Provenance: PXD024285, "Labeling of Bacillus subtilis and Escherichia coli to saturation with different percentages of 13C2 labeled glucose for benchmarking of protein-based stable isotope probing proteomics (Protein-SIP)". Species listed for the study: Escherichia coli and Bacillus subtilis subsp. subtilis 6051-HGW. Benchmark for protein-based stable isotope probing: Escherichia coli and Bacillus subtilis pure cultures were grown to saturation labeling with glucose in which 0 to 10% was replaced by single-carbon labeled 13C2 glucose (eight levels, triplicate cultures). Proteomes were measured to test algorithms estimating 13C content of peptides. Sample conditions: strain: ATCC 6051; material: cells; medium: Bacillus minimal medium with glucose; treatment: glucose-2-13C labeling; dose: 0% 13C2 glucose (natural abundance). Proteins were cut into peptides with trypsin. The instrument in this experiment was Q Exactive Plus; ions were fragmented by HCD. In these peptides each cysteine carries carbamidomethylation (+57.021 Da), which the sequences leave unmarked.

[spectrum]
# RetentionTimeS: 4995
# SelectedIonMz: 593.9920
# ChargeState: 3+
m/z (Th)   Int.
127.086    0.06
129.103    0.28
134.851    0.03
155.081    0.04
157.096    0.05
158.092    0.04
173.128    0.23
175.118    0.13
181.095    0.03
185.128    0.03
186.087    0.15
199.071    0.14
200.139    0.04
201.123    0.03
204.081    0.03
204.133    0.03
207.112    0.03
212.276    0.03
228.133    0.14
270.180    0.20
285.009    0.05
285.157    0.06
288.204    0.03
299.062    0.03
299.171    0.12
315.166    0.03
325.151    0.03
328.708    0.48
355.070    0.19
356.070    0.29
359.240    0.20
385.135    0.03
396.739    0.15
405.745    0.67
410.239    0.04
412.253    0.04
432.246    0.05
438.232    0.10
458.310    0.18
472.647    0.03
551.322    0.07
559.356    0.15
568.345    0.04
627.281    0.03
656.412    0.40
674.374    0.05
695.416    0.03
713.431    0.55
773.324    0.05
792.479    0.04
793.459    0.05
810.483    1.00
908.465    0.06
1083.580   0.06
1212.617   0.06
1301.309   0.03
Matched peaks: 175.12 y1; 288.20 y2; 359.24 y3; 458.31 y4; 559.36 y5; 656.41 y6; 328.71 y6²⁺; 713.43 y7; 810.48 y8; 405.75 y8²⁺; 1083.58 y11; 1212.62 y12; 157.10 b2; 270.18 b3; 568.35 b6; 158.09 y1-NH3; 695.42 y7-H2O; 792.48 y8-H2O; 793.46 y8-NH3; 396.74 y8-H2O²⁺; 438.23 b5-NH3; 551.32 b6-NH3; 129.10 a2; 127.09 int PG-CO; 155.08 int PG; 173.13 int TV-CO; 185.13 int LA; 186.09 int AN; 200.14 int NI-CO; 201.12 int TV; 228.13 int NI; 299.17 int LAN; 412.25 int LANI
Candidate peptides:
#1 GVLANIEGSEPGPTVALR 99%
Precursor error: +0.8 ppm | Share of listed intensity explained: 81% | Source protein: Putative amidohydrolase YhaA (yhaA, O07598) | Taxon: Bacillus subtilis | Precursor neutral mass: 1778.954 Da | Stretches of unproven order: G1-V2, A4-I6, G8-E10